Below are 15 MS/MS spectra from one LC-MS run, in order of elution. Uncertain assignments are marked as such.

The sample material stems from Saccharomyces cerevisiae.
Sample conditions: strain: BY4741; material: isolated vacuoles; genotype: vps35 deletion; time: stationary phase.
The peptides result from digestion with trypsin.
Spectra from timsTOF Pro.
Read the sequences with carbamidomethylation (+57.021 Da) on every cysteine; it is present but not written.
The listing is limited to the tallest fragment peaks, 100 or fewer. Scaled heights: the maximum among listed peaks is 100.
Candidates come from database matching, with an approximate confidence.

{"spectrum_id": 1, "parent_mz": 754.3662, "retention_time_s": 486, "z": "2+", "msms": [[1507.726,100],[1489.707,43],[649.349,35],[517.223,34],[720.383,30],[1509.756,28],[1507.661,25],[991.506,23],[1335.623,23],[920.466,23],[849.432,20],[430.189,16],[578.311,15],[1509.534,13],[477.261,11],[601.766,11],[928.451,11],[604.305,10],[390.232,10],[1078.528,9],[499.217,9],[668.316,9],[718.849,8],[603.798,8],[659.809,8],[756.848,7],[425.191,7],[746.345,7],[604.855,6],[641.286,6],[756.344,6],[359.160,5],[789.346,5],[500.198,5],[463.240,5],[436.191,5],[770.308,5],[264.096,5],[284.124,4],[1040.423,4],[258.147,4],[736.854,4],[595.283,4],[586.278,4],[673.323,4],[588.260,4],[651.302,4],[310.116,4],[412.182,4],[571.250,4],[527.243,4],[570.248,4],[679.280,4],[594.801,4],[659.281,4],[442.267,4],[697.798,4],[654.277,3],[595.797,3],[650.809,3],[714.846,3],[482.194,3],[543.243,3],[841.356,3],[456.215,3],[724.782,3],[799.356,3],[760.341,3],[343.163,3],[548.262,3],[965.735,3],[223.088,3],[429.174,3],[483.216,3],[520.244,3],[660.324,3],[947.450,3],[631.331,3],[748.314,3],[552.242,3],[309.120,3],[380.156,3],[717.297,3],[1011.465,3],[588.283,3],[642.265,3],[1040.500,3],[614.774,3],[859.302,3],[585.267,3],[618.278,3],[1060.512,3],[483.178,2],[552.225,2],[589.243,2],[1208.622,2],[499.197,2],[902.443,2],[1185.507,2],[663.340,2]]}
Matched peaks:
390.23,y4
477.26,y5
578.31,y6
649.35,y7
720.38,y8
849.43,y9
920.47,y10
991.51,y11
1078.53,y12
603.80,y13^2
1335.62,y14
668.32,y14^2
718.85,y15^2
430.19,b4
517.22,b5
588.26,b6
631.33,y7-H2O
902.44,y10-H2O
1060.51,y12-H2O
594.80,y13-H2O^2
595.28,y13-NH3^2
659.81,y14-NH3^2
284.12,b3-H2O
412.18,b4-H2O
499.22,b5-H2O
500.20,b5-NH3
570.25,b6-H2O
641.29,b7-H2O
642.27,b7-NH3
841.36,b9-H2O
604.31,y13^2 isotope
Possible identities:
* ATEQSAAEAATSTAAK (confident, 99%)
Modifications: none
Theoretical neutral mass: 1506.7162 Da
Intensity explained: 44%
Source protein: SET domain-containing protein 3 (SET3, P36124)
Location: 75-90
Taxon: Saccharomyces cerevisiae
Measured neutral mass: 1506.718 Da
Order not shown by the fragments: T13-K16

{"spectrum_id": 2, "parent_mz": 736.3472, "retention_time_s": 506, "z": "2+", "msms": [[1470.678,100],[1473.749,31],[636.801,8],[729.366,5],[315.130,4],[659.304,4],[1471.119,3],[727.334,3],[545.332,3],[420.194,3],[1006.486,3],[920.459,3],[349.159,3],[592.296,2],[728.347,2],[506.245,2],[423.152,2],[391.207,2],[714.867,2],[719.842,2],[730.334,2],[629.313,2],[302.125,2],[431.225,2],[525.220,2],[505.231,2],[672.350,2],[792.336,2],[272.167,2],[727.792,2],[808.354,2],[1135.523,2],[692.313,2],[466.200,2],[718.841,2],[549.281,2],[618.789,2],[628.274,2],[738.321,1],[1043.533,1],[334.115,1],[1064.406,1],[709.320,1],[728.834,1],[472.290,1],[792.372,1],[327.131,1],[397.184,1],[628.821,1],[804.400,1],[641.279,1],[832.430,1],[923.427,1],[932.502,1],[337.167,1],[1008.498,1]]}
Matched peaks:
549.28,y4
832.43,y7
1006.49,y9
1135.52,y10
636.80,y11^2
337.17,b3
466.20,b4
923.43,b9
692.31,y12-NH3^2
727.33,precursor-H2O^2
Possible identities:
* AQHESSSPVLCTR (fairly confident, 90%)
Modifications: only the fixed ones
Theoretical neutral mass: 1470.6885 Da
Intensity explained: 10%
Source protein: mRNA export factor GLE2 (GLE2, P40066)
Location: 75-87
Taxon: Saccharomyces cerevisiae
Measured neutral mass: 1470.680 Da
Order not shown by the fragments: A1-Q2, S7-V9, L10-R13

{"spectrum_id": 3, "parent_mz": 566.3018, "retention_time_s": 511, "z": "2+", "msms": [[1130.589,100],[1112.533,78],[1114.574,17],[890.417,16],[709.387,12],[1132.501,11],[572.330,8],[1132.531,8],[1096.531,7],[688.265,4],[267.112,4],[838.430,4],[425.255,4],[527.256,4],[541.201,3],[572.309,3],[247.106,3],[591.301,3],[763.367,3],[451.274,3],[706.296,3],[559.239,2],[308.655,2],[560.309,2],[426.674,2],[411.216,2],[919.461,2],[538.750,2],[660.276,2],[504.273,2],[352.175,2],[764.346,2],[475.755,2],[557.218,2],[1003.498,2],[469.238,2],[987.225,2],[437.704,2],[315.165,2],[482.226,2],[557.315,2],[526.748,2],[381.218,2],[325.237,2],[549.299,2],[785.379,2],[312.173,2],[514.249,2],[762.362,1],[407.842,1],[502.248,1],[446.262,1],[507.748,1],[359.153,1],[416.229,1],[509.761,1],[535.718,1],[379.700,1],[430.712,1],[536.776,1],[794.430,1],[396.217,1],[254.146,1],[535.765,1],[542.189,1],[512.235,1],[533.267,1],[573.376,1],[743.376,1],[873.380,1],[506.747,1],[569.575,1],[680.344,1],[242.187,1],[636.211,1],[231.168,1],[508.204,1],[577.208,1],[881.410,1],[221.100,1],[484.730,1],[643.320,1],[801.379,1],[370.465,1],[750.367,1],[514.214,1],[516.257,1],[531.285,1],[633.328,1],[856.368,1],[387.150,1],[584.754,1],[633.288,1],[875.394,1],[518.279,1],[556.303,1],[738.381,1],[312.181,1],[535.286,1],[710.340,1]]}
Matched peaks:
504.27,y4
633.33,y5
762.36,y6
890.42,y7
1003.50,y8
502.25,y8^2
242.19,b2
308.66,y5-NH3^2
873.38,y7-NH3
Possible identities:
* KIQEELTDR (fairly confident, 90%)
Modifications: none
Theoretical neutral mass: 1130.5932 Da
Intensity explained: 7%
Source protein: Origin recognition complex subunit 2 (ORC2, P32833)
Location: 83-91
Taxon: Saccharomyces cerevisiae
Measured neutral mass: 1130.589 Da
Order not shown by the fragments: L6-R9

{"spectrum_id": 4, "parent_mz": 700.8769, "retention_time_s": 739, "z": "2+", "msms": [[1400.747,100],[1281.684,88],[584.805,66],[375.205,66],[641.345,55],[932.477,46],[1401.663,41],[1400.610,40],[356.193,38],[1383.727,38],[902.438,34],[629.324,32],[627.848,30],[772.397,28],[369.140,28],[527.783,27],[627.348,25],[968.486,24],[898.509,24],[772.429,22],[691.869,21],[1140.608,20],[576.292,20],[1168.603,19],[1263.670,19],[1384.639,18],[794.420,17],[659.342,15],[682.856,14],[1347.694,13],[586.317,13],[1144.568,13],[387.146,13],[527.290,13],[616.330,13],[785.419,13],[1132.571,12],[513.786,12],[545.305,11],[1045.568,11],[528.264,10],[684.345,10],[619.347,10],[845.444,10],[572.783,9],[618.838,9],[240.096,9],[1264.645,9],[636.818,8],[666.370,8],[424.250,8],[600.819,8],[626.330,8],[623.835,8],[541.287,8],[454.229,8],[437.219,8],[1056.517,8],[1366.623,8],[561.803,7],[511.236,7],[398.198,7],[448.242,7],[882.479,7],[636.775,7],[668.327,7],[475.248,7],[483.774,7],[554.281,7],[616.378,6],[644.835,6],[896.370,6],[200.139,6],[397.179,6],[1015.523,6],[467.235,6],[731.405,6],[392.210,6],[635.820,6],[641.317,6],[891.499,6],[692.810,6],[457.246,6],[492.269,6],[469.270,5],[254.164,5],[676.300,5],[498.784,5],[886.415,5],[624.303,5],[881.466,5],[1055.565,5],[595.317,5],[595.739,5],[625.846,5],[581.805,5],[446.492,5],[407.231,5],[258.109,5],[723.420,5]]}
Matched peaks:
616.38,y5
731.41,y6
845.44,y7
932.48,y8
1045.57,y9
356.19,b3
469.27,b4
886.42,b8
635.82,y11-NH3^2
200.14,a2
691.87,precursor-H2O^2
1400.75,precursor
Possible identities:
* LNQISNDTQVIR (fairly confident, 90%)
Modifications: none
Theoretical neutral mass: 1399.7419 Da
Intensity explained: 17%
Source protein: Enhancer of polycomb-like protein 1 (EPL1, P43572)
Location: 729-740
Taxon: Saccharomyces cerevisiae
Measured neutral mass: 1399.739 Da
Order not shown by the fragments: L1-Q3, Q9-R12
Apparently also in the isolation window: EQEIENNGLPMK (2+), giving b2 258.11, y3 375.21, y8 902.44, y9 1015.52, y10 1144.57

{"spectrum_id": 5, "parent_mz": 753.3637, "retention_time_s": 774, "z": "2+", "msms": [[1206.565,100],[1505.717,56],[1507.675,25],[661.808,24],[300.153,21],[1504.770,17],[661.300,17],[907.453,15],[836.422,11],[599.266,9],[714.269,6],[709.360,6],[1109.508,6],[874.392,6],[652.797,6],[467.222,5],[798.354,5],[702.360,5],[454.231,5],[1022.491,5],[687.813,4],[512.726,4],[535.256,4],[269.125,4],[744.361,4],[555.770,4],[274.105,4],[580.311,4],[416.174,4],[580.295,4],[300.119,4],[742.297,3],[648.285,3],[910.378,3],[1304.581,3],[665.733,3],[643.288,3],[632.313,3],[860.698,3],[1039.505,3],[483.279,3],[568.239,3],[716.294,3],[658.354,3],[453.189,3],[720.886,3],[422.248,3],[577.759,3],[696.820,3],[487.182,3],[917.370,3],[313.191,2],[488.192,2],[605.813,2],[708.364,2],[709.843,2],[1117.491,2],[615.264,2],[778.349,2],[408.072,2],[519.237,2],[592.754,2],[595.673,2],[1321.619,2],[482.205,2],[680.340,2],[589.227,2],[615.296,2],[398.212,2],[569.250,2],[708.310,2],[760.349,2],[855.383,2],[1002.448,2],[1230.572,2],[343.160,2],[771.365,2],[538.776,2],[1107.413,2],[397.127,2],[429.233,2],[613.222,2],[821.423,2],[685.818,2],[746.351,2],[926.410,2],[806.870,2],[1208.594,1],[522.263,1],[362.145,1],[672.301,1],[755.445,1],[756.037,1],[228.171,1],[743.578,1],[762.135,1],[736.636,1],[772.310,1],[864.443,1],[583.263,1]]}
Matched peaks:
467.22,y3
580.31,y4
708.36,y5
836.42,y6
907.45,y7
454.23,y7^2
1022.49,y8
1109.51,y9
1206.57,y10
1321.62,y11
661.30,y11^2
696.82,y12^2
300.15,b3
599.27,b6
798.35,b8
926.41,b9
1039.51,b10
1304.58,y11-NH3
652.80,y11-NH3^2
687.81,y12-H2O^2
744.36,precursor-H2O^2
1505.72,precursor
300.12,internal DPS
Possible identities:
* LADPSDAQQLYER (confident, 99%)
Modifications: none
Theoretical neutral mass: 1504.7158 Da
Intensity explained: 54%
Source protein: Putative elongation factor 1 gamma homolog (YGR201C, P42936)
Location: 34-46
Taxon: Saccharomyces cerevisiae
Measured neutral mass: 1504.713 Da
Order not shown by the fragments: Y11-R13

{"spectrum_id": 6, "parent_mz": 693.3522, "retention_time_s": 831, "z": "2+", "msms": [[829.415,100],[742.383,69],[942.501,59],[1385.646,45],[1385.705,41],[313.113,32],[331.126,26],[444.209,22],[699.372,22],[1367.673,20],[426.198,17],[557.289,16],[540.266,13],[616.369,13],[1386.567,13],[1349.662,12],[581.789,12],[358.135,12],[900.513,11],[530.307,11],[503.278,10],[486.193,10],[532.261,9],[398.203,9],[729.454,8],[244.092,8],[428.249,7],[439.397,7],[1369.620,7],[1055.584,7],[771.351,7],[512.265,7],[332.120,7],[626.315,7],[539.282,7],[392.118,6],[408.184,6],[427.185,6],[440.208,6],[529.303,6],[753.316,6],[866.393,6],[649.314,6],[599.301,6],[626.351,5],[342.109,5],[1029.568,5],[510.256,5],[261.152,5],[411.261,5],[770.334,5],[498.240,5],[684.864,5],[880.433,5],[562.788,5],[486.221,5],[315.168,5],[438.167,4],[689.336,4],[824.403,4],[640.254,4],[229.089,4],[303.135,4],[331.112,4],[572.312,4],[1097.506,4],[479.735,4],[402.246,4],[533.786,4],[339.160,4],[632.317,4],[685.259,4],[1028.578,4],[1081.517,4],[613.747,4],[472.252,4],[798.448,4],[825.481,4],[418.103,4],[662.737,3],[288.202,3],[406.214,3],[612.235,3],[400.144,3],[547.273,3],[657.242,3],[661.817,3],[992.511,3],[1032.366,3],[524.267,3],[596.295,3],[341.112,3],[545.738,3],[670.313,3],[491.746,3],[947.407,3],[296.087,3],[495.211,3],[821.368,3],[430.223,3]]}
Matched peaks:
261.15,y2
503.28,y4
616.37,y5
729.45,y6
900.51,y8
1028.58,y9
229.09,b2
358.14,b3
486.19,b4
770.33,b7
825.48,y7-H2O
341.11,b3-NH3
753.32,b7-NH3
866.39,b8-NH3
1385.71,precursor
Possible identities:
* NNEQGNILEINK (fairly confident, 90%)
Modifications: none
Theoretical neutral mass: 1384.6947 Da
Intensity explained: 15%
Source protein: GTP-binding protein YPT10 (YPT10, P38146)
Location: 179-190
Taxon: Saccharomyces cerevisiae
Measured neutral mass: 1384.690 Da
Order not shown by the fragments: G5-N6, E9-I10, N11-K12

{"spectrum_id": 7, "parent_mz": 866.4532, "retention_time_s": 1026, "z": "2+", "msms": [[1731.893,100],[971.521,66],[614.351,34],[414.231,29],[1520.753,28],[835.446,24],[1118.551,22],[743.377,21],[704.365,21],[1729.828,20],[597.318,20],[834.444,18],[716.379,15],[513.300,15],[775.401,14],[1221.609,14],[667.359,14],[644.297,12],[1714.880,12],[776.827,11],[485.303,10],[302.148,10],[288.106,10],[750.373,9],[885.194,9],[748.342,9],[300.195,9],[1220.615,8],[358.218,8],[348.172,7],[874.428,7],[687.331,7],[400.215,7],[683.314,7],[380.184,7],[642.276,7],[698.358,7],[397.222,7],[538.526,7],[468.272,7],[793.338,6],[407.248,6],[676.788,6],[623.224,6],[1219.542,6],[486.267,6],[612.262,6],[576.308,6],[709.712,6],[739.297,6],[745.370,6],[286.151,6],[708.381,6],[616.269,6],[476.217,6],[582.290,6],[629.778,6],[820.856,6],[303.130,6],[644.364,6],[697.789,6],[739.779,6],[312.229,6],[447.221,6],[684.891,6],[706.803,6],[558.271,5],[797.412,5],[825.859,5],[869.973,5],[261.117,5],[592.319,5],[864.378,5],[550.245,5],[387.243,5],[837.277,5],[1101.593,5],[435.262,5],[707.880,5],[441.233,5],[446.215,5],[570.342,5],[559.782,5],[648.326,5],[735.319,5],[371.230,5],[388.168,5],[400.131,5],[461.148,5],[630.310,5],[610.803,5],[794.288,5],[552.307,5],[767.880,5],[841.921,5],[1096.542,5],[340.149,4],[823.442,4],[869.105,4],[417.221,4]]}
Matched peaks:
704.37,y6
775.40,y7
971.52,y9
486.27,y9^2
1118.55,y10
559.78,y10^2
716.38,y13^2
414.23,b4
513.30,b5
614.35,b6
687.33,y6-NH3
707.88,y13-NH3^2
597.32,b6-NH3
743.38,b7-H2O
1731.89,precursor
312.23,internal VLV
708.38,y13-NH3^2 isotope
Possible identities:
* SNVLVTM[+15.9949]PVAPTMEVK (fairly confident, 90%)
Modifications: oxidation on M7
Theoretical neutral mass: 1730.8947 Da
Intensity explained: 40%
Source protein: Nucleoporin POM152 (POM152, P39685)
Location: 605-620
Taxon: Saccharomyces cerevisiae
Measured neutral mass: 1730.892 Da
Order not shown by the fragments: S1-V3, P8-V9, P11-K16

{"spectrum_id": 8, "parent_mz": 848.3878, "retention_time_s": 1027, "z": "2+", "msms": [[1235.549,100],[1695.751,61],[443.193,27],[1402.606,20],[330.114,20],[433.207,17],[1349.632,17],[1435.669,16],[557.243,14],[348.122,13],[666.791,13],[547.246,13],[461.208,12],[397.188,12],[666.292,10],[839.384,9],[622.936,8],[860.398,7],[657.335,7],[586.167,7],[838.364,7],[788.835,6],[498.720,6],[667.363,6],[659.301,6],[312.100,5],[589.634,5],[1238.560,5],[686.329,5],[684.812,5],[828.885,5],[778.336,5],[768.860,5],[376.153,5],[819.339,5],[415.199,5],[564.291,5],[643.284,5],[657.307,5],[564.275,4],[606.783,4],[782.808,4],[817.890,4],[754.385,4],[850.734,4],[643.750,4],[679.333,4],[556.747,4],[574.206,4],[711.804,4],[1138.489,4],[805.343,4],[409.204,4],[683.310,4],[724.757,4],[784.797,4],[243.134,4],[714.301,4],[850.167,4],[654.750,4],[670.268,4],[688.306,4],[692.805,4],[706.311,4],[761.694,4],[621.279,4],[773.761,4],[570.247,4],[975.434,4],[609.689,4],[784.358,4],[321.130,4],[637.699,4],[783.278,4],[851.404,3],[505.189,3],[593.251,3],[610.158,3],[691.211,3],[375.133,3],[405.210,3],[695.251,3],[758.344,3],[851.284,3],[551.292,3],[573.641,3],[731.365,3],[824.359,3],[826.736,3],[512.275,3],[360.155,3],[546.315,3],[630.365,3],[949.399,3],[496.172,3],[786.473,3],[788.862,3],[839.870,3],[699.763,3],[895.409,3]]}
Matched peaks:
547.25,y4
731.37,y6
860.40,y7
975.43,y8
1138.49,y9
1235.55,y10
1435.67,y12
348.12,b3
461.21,b4
330.11,b3-H2O
443.19,b4-H2O
433.21,a4
839.38,precursor-H2O^2
839.87,precursor-NH3^2
1695.75,precursor
505.19,internal PYDE
Possible identities:
* EMSLPYDEALENER (fairly confident, 90%)
Modifications: none
Theoretical neutral mass: 1694.7458 Da
Intensity explained: 43%
Source protein: Large ribosomal subunit protein bL17m (MRPL8, P22353)
Location: 196-209
Taxon: Saccharomyces cerevisiae
Measured neutral mass: 1694.761 Da
Order not shown by the fragments: E1-M2, A9-L10, E11-R14

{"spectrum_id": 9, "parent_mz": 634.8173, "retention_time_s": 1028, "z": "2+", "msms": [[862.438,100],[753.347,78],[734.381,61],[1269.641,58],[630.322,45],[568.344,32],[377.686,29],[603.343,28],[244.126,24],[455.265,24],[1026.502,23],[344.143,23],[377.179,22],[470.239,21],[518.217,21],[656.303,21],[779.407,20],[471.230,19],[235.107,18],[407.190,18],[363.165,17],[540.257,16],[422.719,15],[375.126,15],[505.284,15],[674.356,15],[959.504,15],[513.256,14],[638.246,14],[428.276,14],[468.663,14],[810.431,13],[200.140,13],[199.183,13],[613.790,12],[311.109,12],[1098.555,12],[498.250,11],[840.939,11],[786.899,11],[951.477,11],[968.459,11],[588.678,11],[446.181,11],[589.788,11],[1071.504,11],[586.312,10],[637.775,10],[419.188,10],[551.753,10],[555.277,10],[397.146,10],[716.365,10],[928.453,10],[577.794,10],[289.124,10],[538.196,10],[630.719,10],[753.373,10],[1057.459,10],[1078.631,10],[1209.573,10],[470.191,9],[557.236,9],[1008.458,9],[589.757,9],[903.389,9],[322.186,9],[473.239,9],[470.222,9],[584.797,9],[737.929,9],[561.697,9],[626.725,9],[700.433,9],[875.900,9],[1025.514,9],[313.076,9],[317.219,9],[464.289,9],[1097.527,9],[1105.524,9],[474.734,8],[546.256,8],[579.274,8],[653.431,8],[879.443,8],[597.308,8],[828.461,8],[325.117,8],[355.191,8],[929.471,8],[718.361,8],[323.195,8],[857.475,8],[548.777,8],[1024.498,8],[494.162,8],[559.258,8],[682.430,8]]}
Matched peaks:
603.34,y5
734.38,y6
862.44,y7
1025.51,y8
513.26,y8^2
548.78,y9^2
244.13,b3
407.19,b4
586.31,y5-NH3
716.37,y6-H2O
422.72,y7-H2O^2
1008.46,y8-NH3
540.26,y9-NH3^2
518.22,b5-NH3
363.17,internal AYQ
538.20,internal YQMD
Possible identities:
* TAAYQMDSLLR (confident, 99%)
Modifications: none
Theoretical neutral mass: 1267.6231 Da
Intensity explained: 25%
Source protein: Exocyst complex component SEC15 (SEC15, P22224)
Location: 354-364
Taxon: Saccharomyces cerevisiae
Measured neutral mass: 1267.620 Da
Order not shown by the fragments: T1-A2, D7-R11

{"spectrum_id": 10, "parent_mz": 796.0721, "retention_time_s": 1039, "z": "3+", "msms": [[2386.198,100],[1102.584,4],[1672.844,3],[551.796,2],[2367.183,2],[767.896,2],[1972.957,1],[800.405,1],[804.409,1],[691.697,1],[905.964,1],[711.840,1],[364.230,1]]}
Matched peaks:
1102.58,y9
551.80,y9^2
1672.84,y15
1972.96,y17
2386.20,precursor
Possible identities:
* VSGAVYHGGDDLIHLQTIAYEK (tentative, 60%)
* anything else (tentative, 40%)
Measured neutral mass: 2385.194 Da

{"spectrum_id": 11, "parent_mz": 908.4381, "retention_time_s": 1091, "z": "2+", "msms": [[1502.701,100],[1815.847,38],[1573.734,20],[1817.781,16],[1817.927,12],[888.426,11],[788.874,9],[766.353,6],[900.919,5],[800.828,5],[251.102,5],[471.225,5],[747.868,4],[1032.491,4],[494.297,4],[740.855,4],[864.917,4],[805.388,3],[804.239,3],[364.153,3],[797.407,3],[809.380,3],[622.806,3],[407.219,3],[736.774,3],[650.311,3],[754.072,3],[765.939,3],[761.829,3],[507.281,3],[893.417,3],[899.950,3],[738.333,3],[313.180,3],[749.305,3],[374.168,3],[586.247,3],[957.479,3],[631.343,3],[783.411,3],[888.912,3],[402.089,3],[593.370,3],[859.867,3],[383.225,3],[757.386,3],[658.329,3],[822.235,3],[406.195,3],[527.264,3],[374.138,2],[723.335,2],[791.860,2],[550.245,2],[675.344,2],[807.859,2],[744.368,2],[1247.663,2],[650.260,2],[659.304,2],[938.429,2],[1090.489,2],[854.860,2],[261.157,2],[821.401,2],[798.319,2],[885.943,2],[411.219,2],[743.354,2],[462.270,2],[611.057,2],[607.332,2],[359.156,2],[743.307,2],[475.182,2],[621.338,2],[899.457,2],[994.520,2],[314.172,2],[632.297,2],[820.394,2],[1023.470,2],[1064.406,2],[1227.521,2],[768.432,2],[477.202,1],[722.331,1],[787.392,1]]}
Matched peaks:
820.39,y7
1032.49,y9
1502.70,y13
1573.73,y14
314.17,b3
411.22,b4
743.35,y13-NH3^2
383.23,a4
374.17,internal PFE
471.23,internal PPFE
586.25,internal PFEPD
Possible identities:
* EIAPPFEPDSLTQDEK (fairly confident, 90%)
Modifications: none
Theoretical neutral mass: 1814.8574 Da
Intensity explained: 34%
Source protein: Pre-tRNA-processing protein PTA1 (PTA1, Q01329)
Location: 570-585
Taxon: Saccharomyces cerevisiae
Measured neutral mass: 1814.862 Da
Order not shown by the fragments: E1-I2, P5-E7, P8-D9, S10-K16

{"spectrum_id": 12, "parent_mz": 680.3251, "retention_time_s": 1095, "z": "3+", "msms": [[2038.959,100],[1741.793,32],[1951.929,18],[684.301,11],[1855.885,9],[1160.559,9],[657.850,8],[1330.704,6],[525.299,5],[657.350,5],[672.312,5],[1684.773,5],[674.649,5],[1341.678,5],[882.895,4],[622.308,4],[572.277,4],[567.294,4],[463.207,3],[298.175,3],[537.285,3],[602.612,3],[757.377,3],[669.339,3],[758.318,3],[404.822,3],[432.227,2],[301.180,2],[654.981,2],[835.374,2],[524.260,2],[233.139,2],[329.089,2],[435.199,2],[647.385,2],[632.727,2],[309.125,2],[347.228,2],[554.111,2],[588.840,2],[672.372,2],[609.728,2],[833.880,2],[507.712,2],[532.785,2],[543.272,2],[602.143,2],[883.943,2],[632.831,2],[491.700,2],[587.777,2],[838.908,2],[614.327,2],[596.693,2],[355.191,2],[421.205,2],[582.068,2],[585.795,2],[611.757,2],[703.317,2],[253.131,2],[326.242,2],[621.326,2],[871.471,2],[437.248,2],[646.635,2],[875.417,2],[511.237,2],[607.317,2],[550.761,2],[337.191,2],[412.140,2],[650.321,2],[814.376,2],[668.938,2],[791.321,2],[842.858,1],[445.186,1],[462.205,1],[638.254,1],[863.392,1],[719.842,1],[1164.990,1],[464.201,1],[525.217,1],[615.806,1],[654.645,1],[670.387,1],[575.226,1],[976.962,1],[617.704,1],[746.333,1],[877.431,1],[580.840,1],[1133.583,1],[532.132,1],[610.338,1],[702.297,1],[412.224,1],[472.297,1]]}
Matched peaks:
672.31,y5
462.21,y7^2
684.30,y11^2
814.38,y13^2
1684.77,y14
1741.79,y15
1951.93,y17
298.18,b3
355.19,b4
412.22,b5
525.30,b6
672.37,b7
833.88,y14-H2O^2
337.19,b4-H2O
674.65,precursor-NH3^3
2038.96,precursor
412.14,internal NHC
Possible identities:
* SPLGGIFSDIEHNHCVEK (fairly confident, 90%)
Modifications: only the fixed ones
Theoretical neutral mass: 2037.9578 Da
Intensity explained: 51%
Source protein: 5'-3' exoribonuclease 1 (XRN1, P22147)
Location: 691-708
Taxon: Saccharomyces cerevisiae
Measured neutral mass: 2037.953 Da
Order not shown by the fragments: P2-L3, S8-E11, H12-N13, H14-K18

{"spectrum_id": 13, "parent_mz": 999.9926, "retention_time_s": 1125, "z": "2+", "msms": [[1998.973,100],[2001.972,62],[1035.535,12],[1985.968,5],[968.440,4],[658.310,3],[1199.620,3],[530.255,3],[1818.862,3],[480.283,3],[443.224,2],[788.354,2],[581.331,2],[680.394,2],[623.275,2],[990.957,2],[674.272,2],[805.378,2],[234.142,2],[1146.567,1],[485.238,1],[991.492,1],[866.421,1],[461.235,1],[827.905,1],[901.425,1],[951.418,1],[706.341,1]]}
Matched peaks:
1146.57,y11
827.91,y15^2
706.34,b6
991.49,precursor-NH3^2
1998.97,precursor
Possible identities:
* KSEDFVFGESSAALLENR (tentative, 60%)
* anything else (tentative, 40%)
Measured neutral mass: 1997.971 Da

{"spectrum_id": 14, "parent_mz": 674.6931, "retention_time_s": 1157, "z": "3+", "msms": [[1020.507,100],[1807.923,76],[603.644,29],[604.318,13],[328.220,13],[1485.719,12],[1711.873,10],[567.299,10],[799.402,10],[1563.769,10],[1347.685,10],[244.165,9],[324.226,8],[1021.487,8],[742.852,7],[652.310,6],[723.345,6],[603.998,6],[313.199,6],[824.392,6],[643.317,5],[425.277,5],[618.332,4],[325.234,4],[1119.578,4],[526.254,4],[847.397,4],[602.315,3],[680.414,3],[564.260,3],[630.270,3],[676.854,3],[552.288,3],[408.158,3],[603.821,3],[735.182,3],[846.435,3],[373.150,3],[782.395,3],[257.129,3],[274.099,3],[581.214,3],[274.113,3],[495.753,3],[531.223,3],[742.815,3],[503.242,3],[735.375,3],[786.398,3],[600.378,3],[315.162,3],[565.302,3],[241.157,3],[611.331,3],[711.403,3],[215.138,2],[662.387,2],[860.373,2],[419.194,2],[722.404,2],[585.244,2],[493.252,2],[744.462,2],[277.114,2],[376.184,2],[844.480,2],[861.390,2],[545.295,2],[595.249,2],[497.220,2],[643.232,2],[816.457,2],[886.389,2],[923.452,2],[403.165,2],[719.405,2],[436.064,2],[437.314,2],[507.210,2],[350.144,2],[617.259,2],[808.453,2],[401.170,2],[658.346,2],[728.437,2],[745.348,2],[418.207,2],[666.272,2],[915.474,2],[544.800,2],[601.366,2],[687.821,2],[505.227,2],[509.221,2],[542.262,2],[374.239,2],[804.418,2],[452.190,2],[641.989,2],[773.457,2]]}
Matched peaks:
244.17,y2
742.85,y12^2
799.40,y13^2
1807.92,y15
215.14,b2
425.28,b4
324.23,internal LPL
437.31,internal LPLI
493.25,internal QNLH
Possible identities:
* TLPLIIQNLHEYNNDPK (leaning, 80%)
* anything else (doubtful, 20%)
Measured neutral mass: 2021.057 Da

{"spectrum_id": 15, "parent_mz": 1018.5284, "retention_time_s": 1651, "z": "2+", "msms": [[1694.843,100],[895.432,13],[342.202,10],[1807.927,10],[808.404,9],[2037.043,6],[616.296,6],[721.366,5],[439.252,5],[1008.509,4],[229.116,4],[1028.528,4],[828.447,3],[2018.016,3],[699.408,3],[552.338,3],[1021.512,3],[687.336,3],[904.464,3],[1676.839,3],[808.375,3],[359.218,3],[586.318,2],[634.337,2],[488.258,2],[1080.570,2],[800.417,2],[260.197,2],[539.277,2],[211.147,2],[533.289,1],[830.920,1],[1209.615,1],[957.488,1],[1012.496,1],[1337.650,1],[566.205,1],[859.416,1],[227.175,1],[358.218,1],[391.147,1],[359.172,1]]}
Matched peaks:
260.20,y2
533.29,y5
634.34,y6
721.37,y7
808.40,y8
895.43,y9
1008.51,y10
1337.65,y13
1694.84,y16
1807.93,y17
904.46,y17^2
229.12,b2
342.20,b3
439.25,b4
552.34,b5
699.41,b6
828.45,b7
957.49,b8
1028.53,b9
1676.84,y16-H2O
227.18,internal LI
391.15,internal SSTD
616.30,internal PIFEE
687.34,internal PIFEEA
Possible identities:
* DLIPIFEEALSSSTDSALK (confident, 99%)
Modifications: none
Theoretical neutral mass: 2035.0361 Da
Intensity explained: 84%
Source protein: eIF-2-alpha kinase activator GCN1 (GCN1, P33892)
Location: 1247-1265
Taxon: Saccharomyces cerevisiae
Measured neutral mass: 2035.042 Da
Order not shown by the fragments: D1-L2, D15-A17, L18-K19